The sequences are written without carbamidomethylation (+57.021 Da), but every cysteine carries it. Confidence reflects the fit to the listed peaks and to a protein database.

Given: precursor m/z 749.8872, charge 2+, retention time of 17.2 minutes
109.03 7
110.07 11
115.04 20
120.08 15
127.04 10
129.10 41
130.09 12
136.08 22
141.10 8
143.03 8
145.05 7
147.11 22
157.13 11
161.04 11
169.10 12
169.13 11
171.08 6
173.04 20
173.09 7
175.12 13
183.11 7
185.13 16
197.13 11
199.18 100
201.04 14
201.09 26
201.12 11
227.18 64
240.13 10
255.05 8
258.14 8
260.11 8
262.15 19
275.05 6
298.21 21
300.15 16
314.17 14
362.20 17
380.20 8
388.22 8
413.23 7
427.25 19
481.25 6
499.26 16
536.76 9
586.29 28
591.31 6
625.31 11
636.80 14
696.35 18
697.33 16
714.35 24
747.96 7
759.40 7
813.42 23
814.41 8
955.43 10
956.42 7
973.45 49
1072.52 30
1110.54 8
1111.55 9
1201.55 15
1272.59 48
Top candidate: LIAEVCVQSHSQK, 99%
Molecular formula: C63H107N19O21S; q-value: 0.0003; Protein: 40S ribosomal protein S25 (PF3D7_1421200, Q8ILN8); Position in protein: 87-99; Taxon: Plasmodium falciparum; Precursor neutral mass: 1497.760 Da; Order not fixed by the main ion series: S11-Q12
Peak assignments:
imm(H): 110.07
y1-H2O: 129.10
y1-NH3: 130.09
y1: 147.11
internal IA-CO: 157.13
internal AE-CO: 173.09
internal IA: 185.13
a2: 199.18
internal AE: 201.09
b2: 227.18
y2-NH3: 258.14
internal VC: 260.11
b3: 298.21
internal AEV: 300.15
internal IAE: 314.17
y3: 362.20
b4: 427.25
y4-H2O: 481.25
y4: 499.26
y9(2+): 536.76
y5: 586.29
y11(2+): 636.80
y6-NH3: 697.33
y6: 714.35
y7: 813.42
y8-H2O: 955.43
y8-NH3: 956.42
y8: 973.45
y9: 1072.52
y10: 1201.55
y11: 1272.59

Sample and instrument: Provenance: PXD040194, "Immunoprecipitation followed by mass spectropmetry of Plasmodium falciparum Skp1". Sample species: Plasmodium falciparum 3D7. The proteins had been digested by trypsin. Data were collected with HCD fragmentation on Q Exactive HF.